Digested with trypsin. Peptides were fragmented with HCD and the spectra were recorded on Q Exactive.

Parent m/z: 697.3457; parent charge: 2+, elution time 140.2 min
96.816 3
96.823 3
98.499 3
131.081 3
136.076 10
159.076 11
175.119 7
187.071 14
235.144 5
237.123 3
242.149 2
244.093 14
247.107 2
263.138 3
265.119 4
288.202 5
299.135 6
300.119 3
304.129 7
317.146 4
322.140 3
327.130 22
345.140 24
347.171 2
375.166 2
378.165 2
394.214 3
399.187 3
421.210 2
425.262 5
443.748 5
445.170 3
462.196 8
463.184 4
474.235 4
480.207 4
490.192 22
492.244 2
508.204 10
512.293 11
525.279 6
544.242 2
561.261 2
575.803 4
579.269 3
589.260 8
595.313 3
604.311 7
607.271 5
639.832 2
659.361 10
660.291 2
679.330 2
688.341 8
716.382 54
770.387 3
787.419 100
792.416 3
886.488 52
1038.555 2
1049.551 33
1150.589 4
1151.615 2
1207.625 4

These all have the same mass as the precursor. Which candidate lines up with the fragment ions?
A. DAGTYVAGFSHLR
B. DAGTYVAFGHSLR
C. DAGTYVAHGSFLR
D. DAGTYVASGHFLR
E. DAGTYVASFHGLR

Answer: A

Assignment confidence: 0.99
Explained peaks:
m/z 136.076: imm(Y)
m/z 159.076: a2+
m/z 175.119: y1+
m/z 187.071: b2+
m/z 235.144: int. YV-CO
m/z 237.123: int. TY-CO
m/z 244.093: b3+
m/z 247.107: int. TY-H2O
m/z 263.138: int. YV
m/z 265.119: int. TY
m/z 288.202: y2+
m/z 304.129: int. GTY-H2O
m/z 317.146: a4+
m/z 322.140: int. GTY
m/z 327.130: b4-H2O+
m/z 345.140: b4+
m/z 394.214: y7++
m/z 421.210: int. GTYV
m/z 425.262: y3+
m/z 443.748: y8++
m/z 480.207: a5+
m/z 490.192: b5-H2O+
m/z 508.204: b5+
m/z 512.293: y4+
m/z 525.279: y9++
m/z 575.803: y10++
m/z 589.260: b6-H2O+
m/z 595.313: y11-H2O++
m/z 604.311: y11++
m/z 607.271: b6+
m/z 639.832: y12++
m/z 659.361: y5+
m/z 660.291: b7-H2O+
m/z 688.341: parent-H2O++
m/z 716.382: y6+
m/z 770.387: y7-NH3+
m/z 787.419: y7+
m/z 886.488: y8+
m/z 1049.551: y9+
m/z 1150.589: y10+
m/z 1207.625: y11+